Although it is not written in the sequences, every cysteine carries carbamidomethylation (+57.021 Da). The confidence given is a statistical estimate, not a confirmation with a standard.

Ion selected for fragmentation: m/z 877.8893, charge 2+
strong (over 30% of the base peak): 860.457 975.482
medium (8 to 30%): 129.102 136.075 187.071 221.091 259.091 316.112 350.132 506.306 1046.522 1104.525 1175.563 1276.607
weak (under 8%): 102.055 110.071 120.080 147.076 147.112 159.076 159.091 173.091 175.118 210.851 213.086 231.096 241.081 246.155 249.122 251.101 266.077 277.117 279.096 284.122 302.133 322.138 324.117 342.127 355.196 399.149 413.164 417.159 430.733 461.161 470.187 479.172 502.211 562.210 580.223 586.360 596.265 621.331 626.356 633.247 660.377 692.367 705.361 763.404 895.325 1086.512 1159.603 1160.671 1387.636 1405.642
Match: YGEETAEDPAADFLAR (0.99)
Formula: C76H111N19O29; Calculated mass: 1753.7795 Da; Precursor mass error: -8.8 ppm; Share of listed intensity explained: 78%; Bond coverage: 13 of 15; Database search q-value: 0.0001; Neutral mass: 1753.764 Da; Termini: one end was not made by the enzyme; Residues whose order the peaks leave open: Y1-G2, F13-L14
Fragment annotation:
860.457,y8
975.482,y9
1104.525,y10
1175.563,y11
1276.607,y12
136.075,imm. Y
350.132,b3
506.306,y4
221.091,b2
187.071,internal-GE
316.112,internal-GEE
259.091,internal-EE
479.172,b4
102.055,imm. E
175.118,y1
1405.642,y13
692.367,y6
562.210,b5-H2O
621.331,y5
1086.512,y10-H2O
417.159,internal-GEET
120.080,imm. F
231.096,internal-ET
241.081,internal-EE-H2O
284.122,internal-DPA
213.086,internal-DP
1387.636,y13-H2O
633.247,b6-H2O
342.127,internal-EDP
413.164,internal-AEDP
246.155,y2
302.133,internal-ETA
580.223,b5
430.733,y8++
461.161,b4-H2O
322.138,a3
159.076,internal-GE-CO
895.325,b8
763.404,y7
324.117,internal-EDP-H2O
173.091,internal-TA

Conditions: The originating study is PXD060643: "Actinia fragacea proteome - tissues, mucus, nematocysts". Sample species: Actinia fragacea. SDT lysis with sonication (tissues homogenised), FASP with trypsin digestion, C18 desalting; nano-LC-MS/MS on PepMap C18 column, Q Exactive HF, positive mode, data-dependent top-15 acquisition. The sample: extract: SDT buffer protein extract, trypsin digest. Proteins were cut into peptides with trypsin. For these measurements the instrument was Q Exactive HF and fragmentation was done by HCD.